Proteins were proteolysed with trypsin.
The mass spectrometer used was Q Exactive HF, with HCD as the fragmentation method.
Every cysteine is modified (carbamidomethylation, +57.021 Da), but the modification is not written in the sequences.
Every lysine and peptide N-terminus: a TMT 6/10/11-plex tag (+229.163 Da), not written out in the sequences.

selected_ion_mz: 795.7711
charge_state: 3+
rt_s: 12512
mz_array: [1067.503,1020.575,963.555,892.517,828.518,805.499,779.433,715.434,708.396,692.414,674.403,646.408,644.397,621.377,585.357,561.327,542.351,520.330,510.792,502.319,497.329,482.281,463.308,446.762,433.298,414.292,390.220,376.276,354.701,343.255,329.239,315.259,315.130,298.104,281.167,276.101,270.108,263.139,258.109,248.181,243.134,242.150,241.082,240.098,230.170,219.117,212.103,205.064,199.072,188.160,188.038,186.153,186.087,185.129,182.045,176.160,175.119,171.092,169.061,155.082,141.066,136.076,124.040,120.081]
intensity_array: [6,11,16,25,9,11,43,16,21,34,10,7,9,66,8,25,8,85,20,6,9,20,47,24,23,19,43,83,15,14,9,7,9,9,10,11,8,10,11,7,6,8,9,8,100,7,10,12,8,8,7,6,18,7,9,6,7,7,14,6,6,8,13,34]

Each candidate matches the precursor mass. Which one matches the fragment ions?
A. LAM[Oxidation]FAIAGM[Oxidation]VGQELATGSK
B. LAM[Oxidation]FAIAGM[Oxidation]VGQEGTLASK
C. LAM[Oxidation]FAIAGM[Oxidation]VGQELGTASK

Choice A, LAM[Oxidation]FAIAGM[Oxidation]VGQELATGSK. Count the b and y ions that match: 14 for A, 11 for B and 12 for C.

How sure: 99%
Peak annotations:
whole tag 230.170
y(3) 520.330
y(1) 376.276
y(4) 621.377
y(2) 463.308
b(5) 779.433
immonium F 120.081
y(5) 692.414
b(6) 892.517
b(3) 561.327
b(4) 708.396
b(2) 414.292
int GQ 186.087
b(7) 963.555
b(5)-CH4SO 715.434
b(1) 343.255
int GM[Oxidation] 205.064
int AGM[Oxidation] 276.101
int QE 258.109
b(8) 1020.575
y(6) 805.499
y(5)-H2O 674.403
b(4)-CH4SO 644.397
int GQE 315.130
b(6)-CH4SO 828.518
b(3)-CH4SO 497.329
int QE-H2O 240.098
int IAG 242.150
int AI 185.129
a(1) 315.259
y(3)-H2O 502.319
int EL 243.134